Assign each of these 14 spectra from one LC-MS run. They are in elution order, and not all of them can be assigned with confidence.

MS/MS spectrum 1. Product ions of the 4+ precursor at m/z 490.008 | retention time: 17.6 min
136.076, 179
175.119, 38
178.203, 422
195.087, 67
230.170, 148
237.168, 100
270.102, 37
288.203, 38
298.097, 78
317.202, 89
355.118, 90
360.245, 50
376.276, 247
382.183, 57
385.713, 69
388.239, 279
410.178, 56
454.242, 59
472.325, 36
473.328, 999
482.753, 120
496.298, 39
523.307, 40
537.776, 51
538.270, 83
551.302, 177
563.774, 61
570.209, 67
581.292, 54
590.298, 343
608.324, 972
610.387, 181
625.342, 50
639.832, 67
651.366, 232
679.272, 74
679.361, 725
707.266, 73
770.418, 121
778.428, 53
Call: [TMT6plex]-SAYGAVSQGHC[Carbamidomethyl]HPK[TMT6plex] (0.99)
Modified residues: a TMT 6/10/11-plex tag on the N-terminus, carbamidomethylation on C11 and a TMT 6/10/11-plex tag on K14
Chemical formula: C79[13C]8H135N23[15N]2O24S
Intensity explained: 85%
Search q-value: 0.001
Species: Mus musculus
Identified fragments: imm. Y (136.076), internal GH (195.087), whole tag (230.170), y2++ (237.168), internal HC[Carbamidomethyl]-CO (270.102), internal HC[Carbamidomethyl] (298.097), b1 (317.202), internal GHC[Carbamidomethyl] (355.118), a2 (360.245), y1 (376.276), y4++ (385.713), b2 (388.239), internal SQGH (410.178), y5++ (454.242), y2 (473.328), y6++ (482.753), a3 (523.307), y7-NH3++ (538.270), b3 (551.302), y8-H2O++ (581.292), y8++ (590.298), b4 (608.324), y3 (610.387), y9++ (639.832), a5 (651.366), b5 (679.361), y4 (770.418), b6 (778.428)

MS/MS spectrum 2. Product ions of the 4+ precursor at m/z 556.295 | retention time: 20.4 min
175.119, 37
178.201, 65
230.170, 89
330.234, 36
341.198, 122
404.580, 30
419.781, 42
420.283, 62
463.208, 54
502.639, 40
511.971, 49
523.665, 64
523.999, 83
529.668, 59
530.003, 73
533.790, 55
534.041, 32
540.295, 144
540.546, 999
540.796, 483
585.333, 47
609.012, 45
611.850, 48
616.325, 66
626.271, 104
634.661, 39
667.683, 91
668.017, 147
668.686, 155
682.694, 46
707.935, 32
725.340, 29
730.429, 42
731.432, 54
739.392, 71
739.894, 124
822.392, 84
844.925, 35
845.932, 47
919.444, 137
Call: [TMT6plex]-M[Oxidation]RPDNSK[TMT6plex]PPVYGAC[Carbamidomethyl]R (0.90)
Modified residues: a TMT 6/10/11-plex tag on the N-terminus, oxidation on M1, a TMT 6/10/11-plex tag on K7 and carbamidomethylation on C14
Chemical formula: C89[13C]8H158N26[15N]2O27S2
Intensity explained: 22%
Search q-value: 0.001
Species: Mus musculus
Identified fragments: y1 (175.119), whole tag (230.170), y4 (463.208), precursor-CH4SO++++ (540.295), y5 (626.271), y6 (725.340), y11++ (739.392), y11++ iso1 (739.894), y7 (822.392), y8 (919.444)

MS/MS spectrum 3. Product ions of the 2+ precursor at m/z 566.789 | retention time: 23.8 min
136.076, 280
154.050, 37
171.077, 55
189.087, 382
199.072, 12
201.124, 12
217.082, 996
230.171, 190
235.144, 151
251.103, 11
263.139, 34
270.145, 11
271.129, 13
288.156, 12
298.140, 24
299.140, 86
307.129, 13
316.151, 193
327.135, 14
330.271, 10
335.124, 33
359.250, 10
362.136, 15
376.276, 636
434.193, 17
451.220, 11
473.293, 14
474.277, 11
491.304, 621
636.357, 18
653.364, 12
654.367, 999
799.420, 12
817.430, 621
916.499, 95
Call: SEVYYDK[TMT6plex] (0.99)
Modified residues: a TMT 6/10/11-plex tag on K7
Chemical formula: C49[13C]4H78N9[15N]O17
Intensity explained: 96%
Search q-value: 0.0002
Species: Mus musculus
Identified fragments: imm. Y (136.076), a2 (189.087), b2-H2O (199.072), b2 (217.082), whole tag (230.171), internal VY-CO (235.144), internal VY (263.139), a3 (288.156), b3-H2O (298.140), internal YY-CO (299.140), b3 (316.151), internal YY (327.135), y1-NH3 (359.250), y1 (376.276), y2-H2O (473.293), y2-NH3 (474.277), y2 (491.304), y3-H2O (636.357), y3 (654.367), y4-H2O (799.420), y4 (817.430), y5 (916.499)

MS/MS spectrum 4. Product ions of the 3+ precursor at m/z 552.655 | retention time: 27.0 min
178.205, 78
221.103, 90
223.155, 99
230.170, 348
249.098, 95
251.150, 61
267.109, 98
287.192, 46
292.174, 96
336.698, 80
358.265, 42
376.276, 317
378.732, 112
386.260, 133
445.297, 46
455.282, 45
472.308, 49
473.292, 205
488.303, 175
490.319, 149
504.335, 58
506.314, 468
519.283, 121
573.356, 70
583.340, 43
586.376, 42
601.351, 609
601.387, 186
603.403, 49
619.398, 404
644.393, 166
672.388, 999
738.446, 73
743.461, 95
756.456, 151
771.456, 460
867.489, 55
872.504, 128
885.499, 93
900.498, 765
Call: [TMT6plex]-GVSQAVEH[Oxidation]INK[TMT6plex] (0.45); none of these (0.55)
Identified fragments: whole tag (230.170), b1 (287.192), a2 (358.265), y1 (376.276), y4++ (378.732), b2 (386.260), a3 (445.297), b3-H2O (455.282), y2-H2O (472.308), b3 (473.292), y2 (490.319), a4 (573.356), b4-H2O (583.340), y3-NH3 (586.376), b4 (601.351), y3 (603.403), a5 (644.393), b5 (672.388), y4-H2O (738.446), a6 (743.461), y4 (756.456), b6 (771.456), y5-H2O (867.489), a7 (872.504), y5 (885.499), b7 (900.498)

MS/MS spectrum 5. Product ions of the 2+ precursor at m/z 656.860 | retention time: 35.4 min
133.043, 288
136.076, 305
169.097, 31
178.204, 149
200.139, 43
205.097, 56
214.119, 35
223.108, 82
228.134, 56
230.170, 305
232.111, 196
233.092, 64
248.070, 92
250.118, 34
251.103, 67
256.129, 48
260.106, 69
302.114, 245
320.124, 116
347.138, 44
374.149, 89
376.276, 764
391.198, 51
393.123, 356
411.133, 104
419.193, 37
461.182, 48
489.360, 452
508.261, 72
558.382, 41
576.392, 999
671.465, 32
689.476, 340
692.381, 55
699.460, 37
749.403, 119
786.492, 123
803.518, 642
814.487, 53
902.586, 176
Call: YSC[Carbamidomethyl]VNLSIK[TMT6plex] (0.99)
Modified residues: carbamidomethylation on C3 and a TMT 6/10/11-plex tag on K9
Chemical formula: C55[13C]4H98N13[15N]O17S
Intensity explained: 84%
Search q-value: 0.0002
Species: Mus musculus
Identified fragments: imm. C(cam) (133.043), imm. Y (136.076), internal NL-CO (200.139), internal VN (214.119), a2 (223.108), internal NL (228.134), whole tag (230.170), internal C[Carbamidomethyl]V-CO (232.111), b2-H2O (233.092), internal SC[Carbamidomethyl] (248.070), b2 (251.103), internal C[Carbamidomethyl]V (260.106), internal SC[Carbamidomethyl]V (347.138), internal C[Carbamidomethyl]VN (374.149), y1 (376.276), b3-H2O (393.123), b3 (411.133), internal SC[Carbamidomethyl]VN (461.182), y2 (489.360), y3-H2O (558.382), y3 (576.392), y4-H2O (671.465), y4 (689.476), y5-NH3 (786.492), y5 (803.518), y6 (902.586)

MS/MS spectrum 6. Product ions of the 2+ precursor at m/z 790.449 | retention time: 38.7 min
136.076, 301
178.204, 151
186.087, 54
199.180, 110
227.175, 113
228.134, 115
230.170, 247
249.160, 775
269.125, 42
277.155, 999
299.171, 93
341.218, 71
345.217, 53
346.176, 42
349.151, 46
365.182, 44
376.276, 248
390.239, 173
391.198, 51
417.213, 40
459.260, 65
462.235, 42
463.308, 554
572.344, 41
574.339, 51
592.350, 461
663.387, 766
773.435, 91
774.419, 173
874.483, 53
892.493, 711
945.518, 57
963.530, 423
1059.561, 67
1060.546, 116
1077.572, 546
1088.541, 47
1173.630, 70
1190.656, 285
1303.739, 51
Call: YLILNATQAESK[TMT6plex] (0.99)
Modified residues: a TMT 6/10/11-plex tag on K12
Chemical formula: C68[13C]4H119N16[15N]O22
Intensity explained: 92%
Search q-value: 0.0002
Species: Mus musculus
Identified fragments: imm. Y (136.076), internal NA (186.087), internal LI-CO (199.180), internal LI (227.175), internal LN (228.134), whole tag (230.170), a2 (249.160), b2 (277.155), internal LNA (299.171), internal ILN (341.218), y1 (376.276), b3 (390.239), y2 (463.308), y3-H2O (574.339), y3 (592.350), y4 (663.387), y5-H2O (773.435), y5-NH3 (774.419), y6-H2O (874.483), y6 (892.493), y7-H2O (945.518), y7 (963.530), y8-H2O (1059.561), y8-NH3 (1060.546), y8 (1077.572), y9-NH3 (1173.630), y9 (1190.656), y10 (1303.739)

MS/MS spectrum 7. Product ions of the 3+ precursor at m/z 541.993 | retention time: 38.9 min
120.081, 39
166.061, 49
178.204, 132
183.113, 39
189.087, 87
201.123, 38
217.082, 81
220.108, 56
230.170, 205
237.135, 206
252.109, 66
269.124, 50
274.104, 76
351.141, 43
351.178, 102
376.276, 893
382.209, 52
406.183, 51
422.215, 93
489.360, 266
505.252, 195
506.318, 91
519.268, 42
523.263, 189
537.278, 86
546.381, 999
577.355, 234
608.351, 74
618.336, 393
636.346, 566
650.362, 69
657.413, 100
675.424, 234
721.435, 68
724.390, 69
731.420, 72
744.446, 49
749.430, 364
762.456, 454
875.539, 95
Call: VHNATLILSEGLK[TMT6plex] (0.99)
Modified residues: a TMT 6/10/11-plex tag on K13
Chemical formula: C70[13C]4H127N18[15N]O21
Intensity explained: 85%
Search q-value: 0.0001
Species: Mus musculus
Identified fragments: internal LS-H2O (183.113), internal SE-CO (189.087), internal LS (201.123), internal SE (217.082), whole tag (230.170), b2 (237.135), internal HN (252.109), internal SEG (274.104), b3 (351.178), y1 (376.276), b4 (422.215), y2 (489.360), b5-H2O (505.252), b5 (523.263), y3 (546.381), a6 (608.351), b6-H2O (618.336), b6 (636.346), y4-H2O (657.413), y4 (675.424), a7 (721.435), b7-H2O (731.420), y5-H2O (744.446), b7 (749.430), y5 (762.456), y6 (875.539)

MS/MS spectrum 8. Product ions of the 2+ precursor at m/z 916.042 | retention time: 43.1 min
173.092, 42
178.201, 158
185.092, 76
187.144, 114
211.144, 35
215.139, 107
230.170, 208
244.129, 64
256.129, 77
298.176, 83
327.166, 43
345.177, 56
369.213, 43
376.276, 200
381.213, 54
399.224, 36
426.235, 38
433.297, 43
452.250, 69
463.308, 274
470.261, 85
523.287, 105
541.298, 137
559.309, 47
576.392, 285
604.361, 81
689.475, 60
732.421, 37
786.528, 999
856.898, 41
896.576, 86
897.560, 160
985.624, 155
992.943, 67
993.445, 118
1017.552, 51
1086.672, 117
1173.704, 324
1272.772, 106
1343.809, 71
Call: TLTTAAVSTAQPILSK[TMT6plex] (0.99)
Modified residues: a TMT 6/10/11-plex tag on K16
Chemical formula: C78[13C]4H144N19[15N]O26
Intensity explained: 78%
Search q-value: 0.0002
Species: Mus musculus
Identified fragments: internal TA (173.092), a2 (187.144), internal PI (211.144), b2 (215.139), whole tag (230.170), internal TAA (244.129), b3-H2O (298.176), internal TTAA (345.177), y1 (376.276), b4-H2O (399.224), y2 (463.308), b5-H2O (470.261), b6-H2O (541.298), b6 (559.309), y3 (576.392), y4 (689.475), y5 (786.528), y6-H2O (896.576), y6-NH3 (897.560), y7 (985.624), y8 (1086.672), y9 (1173.704), y10 (1272.772), y11 (1343.809)

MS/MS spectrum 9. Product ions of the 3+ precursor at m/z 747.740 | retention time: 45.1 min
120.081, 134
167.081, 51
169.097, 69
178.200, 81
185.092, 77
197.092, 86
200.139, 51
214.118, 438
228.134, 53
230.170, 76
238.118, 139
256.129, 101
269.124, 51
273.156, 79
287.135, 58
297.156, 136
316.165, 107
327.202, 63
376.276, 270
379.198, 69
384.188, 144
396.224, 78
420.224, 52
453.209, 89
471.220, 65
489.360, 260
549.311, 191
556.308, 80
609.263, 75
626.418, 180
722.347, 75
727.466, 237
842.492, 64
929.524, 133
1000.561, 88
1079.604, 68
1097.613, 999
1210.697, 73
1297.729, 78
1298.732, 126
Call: VNLSFPSAQSLPASDTHLK[TMT6plex] (0.99)
Modified residues: a TMT 6/10/11-plex tag on K19
Chemical formula: C97[13C]4H162N25[15N]O31
Intensity explained: 83%
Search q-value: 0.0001
Species: Mus musculus
Identified fragments: imm. F (120.081), internal PS-H2O (167.081), internal PA (169.097), internal PS (185.092), b2-NH3 (197.092), internal NL-CO (200.139), b2 (214.118), internal NL (228.134), whole tag (230.170), internal PSA-H2O (238.118), internal PSA (256.129), internal SAQ-H2O (269.124), internal SAQ (287.135), b3 (327.202), y1 (376.276), internal PSAQ (384.188), b4-H2O (396.224), internal PSAQS (471.220), y2 (489.360), y8++ (549.311), internal PASDTH (609.263), y3 (626.418), y4 (727.466), y5 (842.492), y6 (929.524), y7 (1000.561), y8-H2O (1079.604), y8 (1097.613), y9 (1210.697), y10 (1297.729)

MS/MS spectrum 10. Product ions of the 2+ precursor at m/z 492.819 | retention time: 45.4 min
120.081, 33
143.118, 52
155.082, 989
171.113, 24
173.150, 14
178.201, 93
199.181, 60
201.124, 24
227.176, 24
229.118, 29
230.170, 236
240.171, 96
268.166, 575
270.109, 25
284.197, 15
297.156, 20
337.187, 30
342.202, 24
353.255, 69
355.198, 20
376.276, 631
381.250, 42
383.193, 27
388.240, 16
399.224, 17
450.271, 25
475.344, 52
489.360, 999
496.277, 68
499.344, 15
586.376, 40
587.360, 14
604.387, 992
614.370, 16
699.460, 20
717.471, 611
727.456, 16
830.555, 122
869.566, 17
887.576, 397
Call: VAIPEVK[TMT6plex] (0.95)
Modified residues: a TMT 6/10/11-plex tag on K7
Chemical formula: C43[13C]4H82N9[15N]O12
Intensity explained: 33%
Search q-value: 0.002
Species: Mus musculus
Identified fragments: a2 (143.118), b2 (171.113), whole tag (230.170), b3 (284.197), a4 (353.255), y1 (376.276), b4 (381.250), y2 (475.344), y3-H2O (586.376), y3-NH3 (587.360), y3 (604.387)

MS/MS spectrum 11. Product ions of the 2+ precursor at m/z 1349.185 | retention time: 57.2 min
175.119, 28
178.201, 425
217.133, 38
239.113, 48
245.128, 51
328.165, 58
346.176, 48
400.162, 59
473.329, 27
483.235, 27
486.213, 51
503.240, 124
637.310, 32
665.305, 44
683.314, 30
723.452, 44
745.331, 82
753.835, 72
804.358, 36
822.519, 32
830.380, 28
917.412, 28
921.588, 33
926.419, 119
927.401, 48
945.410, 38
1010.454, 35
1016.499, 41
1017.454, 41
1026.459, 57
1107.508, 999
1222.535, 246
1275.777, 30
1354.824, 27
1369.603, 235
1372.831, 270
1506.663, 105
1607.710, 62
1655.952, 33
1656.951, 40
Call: [TMT6plex]-GK[TMT6plex]EAPFTHFDPSC[Carbamidomethyl]LFPAC[Carbamidomethyl]R picked at isotope +2 (0.99)
Modified residues: a TMT 6/10/11-plex tag on the N-terminus, a TMT 6/10/11-plex tag on K2, carbamidomethylation on C13 and carbamidomethylation on C18
Chemical formula: C116[13C]8H185N29[15N]2O32S2
Intensity explained: 68%
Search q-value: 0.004
Species: Mus musculus
Identified fragments: y1 (175.119), internal PF-CO (217.133), internal TH (239.113), internal PF (245.128), internal PFT-H2O (328.165), internal PFT (346.176), internal HFD (400.162), internal PFTH (483.235), y4-NH3 (486.213), y4 (503.240), internal PFTHFD (745.331), y12++ (753.835), y13++ (804.358), y15-H2O++ (917.412), y15++ (926.419), y8 (1010.454), y17-H2O++ (1017.454), y17++ (1026.459), y9 (1107.508), y10 (1222.535), y11 (1369.603), y12 (1506.663), y13 (1607.710)

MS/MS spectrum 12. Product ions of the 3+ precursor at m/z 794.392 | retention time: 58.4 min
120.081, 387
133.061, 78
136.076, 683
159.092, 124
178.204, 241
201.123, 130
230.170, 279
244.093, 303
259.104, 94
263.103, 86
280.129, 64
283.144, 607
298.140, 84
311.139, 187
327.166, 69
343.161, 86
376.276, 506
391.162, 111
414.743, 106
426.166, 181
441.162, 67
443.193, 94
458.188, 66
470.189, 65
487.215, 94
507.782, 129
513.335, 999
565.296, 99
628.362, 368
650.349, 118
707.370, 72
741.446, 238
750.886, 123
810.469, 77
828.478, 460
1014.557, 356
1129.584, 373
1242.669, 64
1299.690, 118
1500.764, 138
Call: YFDQVDISNGLDWSLDHK[TMT6plex] (0.99)
Modified residues: a TMT 6/10/11-plex tag on K18
Chemical formula: C105[13C]4H158N25[15N]O34
Intensity explained: 90%
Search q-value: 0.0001
Species: Mus musculus
Identified fragments: imm. F (120.081), imm. Y (136.076), imm. W (159.092), internal IS (201.123), whole tag (230.170), internal DQ (244.093), internal SNG (259.104), internal FD (263.103), a2 (283.144), b2 (311.139), internal DQV (343.161), y1 (376.276), internal FDQ (391.162), y5++ (414.743), b3 (426.166), internal DQVD (458.188), y6++ (507.782), y2 (513.335), y7++ (565.296), y3 (628.362), y9++ (650.349), y10++ (707.370), y4 (741.446), y11++ (750.886), y5-H2O (810.469), y5 (828.478), y6 (1014.557), y7 (1129.584), y8 (1242.669), y9 (1299.690), y11 (1500.764)

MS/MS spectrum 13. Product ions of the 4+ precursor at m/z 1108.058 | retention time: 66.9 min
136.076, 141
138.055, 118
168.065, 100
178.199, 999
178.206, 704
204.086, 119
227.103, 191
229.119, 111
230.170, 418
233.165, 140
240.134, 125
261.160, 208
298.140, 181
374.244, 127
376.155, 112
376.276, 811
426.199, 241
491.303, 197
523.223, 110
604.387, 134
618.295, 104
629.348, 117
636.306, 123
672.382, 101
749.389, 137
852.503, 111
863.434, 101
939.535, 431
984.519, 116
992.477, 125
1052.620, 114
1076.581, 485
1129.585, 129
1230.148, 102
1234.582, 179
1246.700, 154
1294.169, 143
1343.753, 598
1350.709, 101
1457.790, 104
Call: IFLM[Oxidation]DLNEQNPEAQALEISGGLDQESLNPHGISTFIDK[TMT6plex] (0.90)
Modified residues: oxidation on M4 and a TMT 6/10/11-plex tag on K38
Chemical formula: C191[13C]4H307N48[15N]O66S
Intensity explained: 61%
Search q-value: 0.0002
Species: Mus musculus
Identified fragments: internal PE (227.103), internal DL (229.119), whole tag (230.170), a2 (233.165), b2 (261.160), internal PEA (298.140), b3 (374.244), internal LM[Oxidation]D (376.155), y1 (376.276), internal PEAQ (426.199), y2 (491.303), internal FLM[Oxidation]D (523.223), y3 (604.387), b5-H2O (618.295), b5 (636.306), y10++ (672.382), b6 (749.389), y5 (852.503), b7 (863.434), y6 (939.535), b8 (992.477), y7 (1052.620), b10 (1234.582), y9 (1246.700), y10 (1343.753), y11 (1457.790)

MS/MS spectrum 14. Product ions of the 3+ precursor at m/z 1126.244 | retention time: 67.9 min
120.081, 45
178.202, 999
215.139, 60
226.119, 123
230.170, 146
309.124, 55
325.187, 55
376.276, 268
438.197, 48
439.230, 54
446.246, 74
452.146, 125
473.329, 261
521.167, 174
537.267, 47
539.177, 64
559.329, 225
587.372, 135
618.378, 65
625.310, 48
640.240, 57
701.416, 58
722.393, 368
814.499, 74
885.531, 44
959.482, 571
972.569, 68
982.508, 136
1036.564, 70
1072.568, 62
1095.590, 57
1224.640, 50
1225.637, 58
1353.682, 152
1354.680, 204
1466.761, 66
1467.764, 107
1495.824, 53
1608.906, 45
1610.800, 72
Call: [TMT6plex]-DTIYPYLEEIPDPQVNWIPC[Carbamidomethyl]DNPK[TMT6plex] picked at isotope +2 (0.98)
Modified residues: a TMT 6/10/11-plex tag on the N-terminus, carbamidomethylation on C20 and a TMT 6/10/11-plex tag on K24
Chemical formula: C149[13C]8H234N32[15N]2O46S
Intensity explained: 62%
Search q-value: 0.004
Species: Mus musculus
Identified fragments: internal TI (215.139), internal PQ (226.119), whole tag (230.170), internal PQV (325.187), y1 (376.276), internal PDPQ (438.197), internal PQVN (439.230), b2 (446.246), y2 (473.329), internal PDPQV (537.267), b3 (559.329), y3 (587.372), internal PQVNW (625.310), b4 (722.393), y6 (959.482), b6 (982.508), y7 (1072.568), b7 (1095.590), b8 (1224.640), b8 iso1 (1225.637), b9 (1353.682), y9-H2O (1354.680), b10 (1466.761), b10 iso1 (1467.764)

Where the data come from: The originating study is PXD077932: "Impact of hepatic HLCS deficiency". Sample species: Mus musculus. Conditions of this sample: run type: fraction series; material: liver; genotype: Hlcs floxed; time: 24 h fasted; tmt mix: eGFP-injected control and iCre-injected Hlcs liver knockout; fraction: 2. Peptides were produced with trypsin as the protease. The fragmentation method was HCD, and the measurements were made on Orbitrap Fusion Lumos.